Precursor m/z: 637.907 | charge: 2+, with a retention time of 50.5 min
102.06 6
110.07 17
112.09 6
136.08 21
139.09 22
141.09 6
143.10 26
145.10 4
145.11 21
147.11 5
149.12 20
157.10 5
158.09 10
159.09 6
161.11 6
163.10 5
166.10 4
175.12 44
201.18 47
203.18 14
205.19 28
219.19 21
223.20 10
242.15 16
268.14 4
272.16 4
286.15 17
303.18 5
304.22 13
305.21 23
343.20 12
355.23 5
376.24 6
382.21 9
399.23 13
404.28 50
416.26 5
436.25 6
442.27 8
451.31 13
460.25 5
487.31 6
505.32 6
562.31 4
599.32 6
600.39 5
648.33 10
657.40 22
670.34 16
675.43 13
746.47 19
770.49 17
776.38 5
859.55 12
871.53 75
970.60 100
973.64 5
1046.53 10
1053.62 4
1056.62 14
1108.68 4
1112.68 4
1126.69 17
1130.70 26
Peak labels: y(1) (175.12), y(2) (303.18), y(3) (416.26), y(5) (600.39), y(6) (657.40), y(7) (770.49), y(8) (871.53), b(1) (404.28), b(2) (505.32), b(4) (675.43), b(5) (746.47), b(6) (859.55), y(1)-NH3 (158.09), y(2)-NH3 (286.15), y(3)-NH3 (399.23), b(2)-H2O (487.31), int LGA (242.15), int TLG (272.16), int TLGA (343.20), int ILQ (355.23), immonium R-NH3 (112.09), tag ion (305.21)
Interpretation: [iTRAQ8plex]-VTLGAILQR 75%
Observed mass: 1273.799 Da

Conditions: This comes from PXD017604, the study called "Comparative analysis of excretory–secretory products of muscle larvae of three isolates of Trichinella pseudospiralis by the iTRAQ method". The material is from Trichinella pseudospiralis. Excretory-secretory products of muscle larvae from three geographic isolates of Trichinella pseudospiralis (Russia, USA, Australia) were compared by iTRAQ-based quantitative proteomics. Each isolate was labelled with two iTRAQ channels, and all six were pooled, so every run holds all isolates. Conditions of this sample: material: excretory-secretory products of muscle larvae; time: muscle larva stage; isolates mixed: USA, Australia, Russia (2 channels each). Enzyme used for proteolysis: trypsin. The experiment used Q Exactive as its mass spectrometer.